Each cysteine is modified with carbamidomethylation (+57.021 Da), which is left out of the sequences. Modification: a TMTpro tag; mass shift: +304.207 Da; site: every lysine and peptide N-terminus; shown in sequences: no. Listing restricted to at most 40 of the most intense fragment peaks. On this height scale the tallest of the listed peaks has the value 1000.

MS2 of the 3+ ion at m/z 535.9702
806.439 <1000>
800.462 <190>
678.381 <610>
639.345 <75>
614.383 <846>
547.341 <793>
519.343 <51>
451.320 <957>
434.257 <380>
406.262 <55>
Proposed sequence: ELMQWYK
How sure: 99%
Mods: only the fixed ones | Calculated monoisotopic mass: 1604.8882 Da | Precursor mass error: +0.4 ppm | From protein: Serine/threonine-protein phosphatase 5 (PPP5C, P53041) | Species: Homo sapiens | Stretches of unproven order: none
Assigned peaks: 451.320 -> y1; 614.383 -> y2; 800.462 -> y3; 434.257 -> b1; 547.341 -> b2; 678.381 -> b3; 806.439 -> b4; 406.262 -> a1; 519.343 -> a2

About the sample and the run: The sample under study is from Homo sapiens. Recorded for this sample: run type: fraction series; extract: whole proteome (no phospho-enrichment); tmt channels: vehicle (DMSO) or ALK inhibitor (AL1), monoculture or coculture with fibroblasts, 4 replicates each; fraction: 22. The digesting enzyme was trypsin. These spectra were measured on Q Exactive.